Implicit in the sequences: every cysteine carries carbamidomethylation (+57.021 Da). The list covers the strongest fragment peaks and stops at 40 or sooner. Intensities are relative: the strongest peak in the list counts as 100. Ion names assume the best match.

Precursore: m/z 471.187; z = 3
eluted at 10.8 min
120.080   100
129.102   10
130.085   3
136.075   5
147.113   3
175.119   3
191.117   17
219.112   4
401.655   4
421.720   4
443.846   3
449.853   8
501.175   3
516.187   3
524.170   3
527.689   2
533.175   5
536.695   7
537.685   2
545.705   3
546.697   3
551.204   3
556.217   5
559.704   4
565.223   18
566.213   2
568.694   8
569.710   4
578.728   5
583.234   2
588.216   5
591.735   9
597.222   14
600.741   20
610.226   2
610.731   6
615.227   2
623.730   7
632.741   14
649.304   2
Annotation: y1 +K = 147.113, y9²⁺ = 546.697, y10²⁺ +T = 597.222, y11²⁺ +A = 632.741, b2 +FA = 219.112, y1-H2O = 129.102, y1-NH3 = 130.085, y5-NH3 = 565.223, y10-H2O²⁺ = 588.216, y11-CH4SO²⁺ = 600.741, y11-H2O²⁺ = 623.730, a2 = 191.117, parent-CH4SO³⁺ = 449.853, immonium F = 120.080
Likeliest peptide: FATSQQESNSM[+15.9949]K + a calcium ion in place of two protons (+37.947 Da) (site open)
Chance of being right: 30%
Could also be: none close

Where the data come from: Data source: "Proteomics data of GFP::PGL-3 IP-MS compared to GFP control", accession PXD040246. Source species: Caenorhabditis elegans. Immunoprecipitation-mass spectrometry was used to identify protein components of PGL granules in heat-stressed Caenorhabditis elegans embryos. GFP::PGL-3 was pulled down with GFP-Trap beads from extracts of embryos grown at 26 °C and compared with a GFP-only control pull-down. Embryo extracts incubated with GFP-Trap beads, washed, boiled in SDS buffer, SDS-PAGE and in-gel digestion; nanoLC (C18, 73-min gradient) on Orbitrap Exploris 480 with FAIMS Pro (CV -45/-65), DDA, label-free quantification. Recorded for this sample: material: embryos; treatment: heat stress (26 °C); extract: GFP-Trap immunoprecipitation. The digestion used trypsin. Measured on Orbitrap Exploris 480 (HCD).